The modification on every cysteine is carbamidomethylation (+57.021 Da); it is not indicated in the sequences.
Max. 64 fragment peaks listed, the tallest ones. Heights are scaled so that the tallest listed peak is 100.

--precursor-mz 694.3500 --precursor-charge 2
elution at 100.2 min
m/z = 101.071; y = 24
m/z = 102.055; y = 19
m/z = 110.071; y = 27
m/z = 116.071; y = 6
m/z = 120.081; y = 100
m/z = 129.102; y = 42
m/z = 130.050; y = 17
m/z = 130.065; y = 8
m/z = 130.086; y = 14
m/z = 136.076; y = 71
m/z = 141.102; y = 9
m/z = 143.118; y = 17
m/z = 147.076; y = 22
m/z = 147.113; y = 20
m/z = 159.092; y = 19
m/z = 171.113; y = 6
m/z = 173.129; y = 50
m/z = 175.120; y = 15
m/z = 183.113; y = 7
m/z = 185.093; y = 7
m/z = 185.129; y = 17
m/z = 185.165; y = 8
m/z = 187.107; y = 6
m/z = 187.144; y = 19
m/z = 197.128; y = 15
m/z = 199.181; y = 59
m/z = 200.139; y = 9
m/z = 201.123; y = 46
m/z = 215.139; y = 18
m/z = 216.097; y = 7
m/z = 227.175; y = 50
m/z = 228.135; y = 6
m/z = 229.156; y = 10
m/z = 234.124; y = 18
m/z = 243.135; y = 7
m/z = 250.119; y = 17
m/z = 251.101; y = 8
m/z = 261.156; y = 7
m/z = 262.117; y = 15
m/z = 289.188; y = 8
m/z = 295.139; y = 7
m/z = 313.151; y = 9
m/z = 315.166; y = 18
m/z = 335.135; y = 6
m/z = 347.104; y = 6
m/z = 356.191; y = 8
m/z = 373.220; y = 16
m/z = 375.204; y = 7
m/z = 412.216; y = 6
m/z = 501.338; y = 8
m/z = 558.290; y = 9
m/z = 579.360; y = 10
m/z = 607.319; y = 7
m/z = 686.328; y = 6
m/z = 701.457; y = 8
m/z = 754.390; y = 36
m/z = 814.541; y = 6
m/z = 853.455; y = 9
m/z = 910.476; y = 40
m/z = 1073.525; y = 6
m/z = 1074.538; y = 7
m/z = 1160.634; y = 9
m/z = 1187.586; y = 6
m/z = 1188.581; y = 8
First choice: SLNYGVFSFPTR
Certainty: high, 90%
Mods: none; Calculated mass: 1386.6932 Da; Explained intensity: 40%; Backbone bonds with an ion: 8 of 11; Neutral mass: 1386.685 Da; Residues the ladder does not order: S1-L2, S8-F9, P10-T11
Interpreted peaks: y1 +R 175.120, y3 +PT 373.220, y5 +SF 607.319, y6 +F 754.390, y7 +V 853.455, y8 +G 910.476, y10 +NY 1187.586, b2 +SL 201.123, b3 +N 315.166, y3-NH3 356.191, b2-H2O 183.113, a2 173.129, internal NYG 335.135, Imm-F 120.081, Imm-Y 136.076, y10 iso1 1188.581

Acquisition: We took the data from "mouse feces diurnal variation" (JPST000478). Sample species: Mus musculus. The study examines diurnal variation of the mouse fecal metaproteome. Feces were collected at several time points of the day (T1–T3) on several days (D1–D3), apparently from several mice, and analysed by shotgun proteomics. Recorded for this sample: material: feces. Protease: trypsin. Instrument | Q Exactive.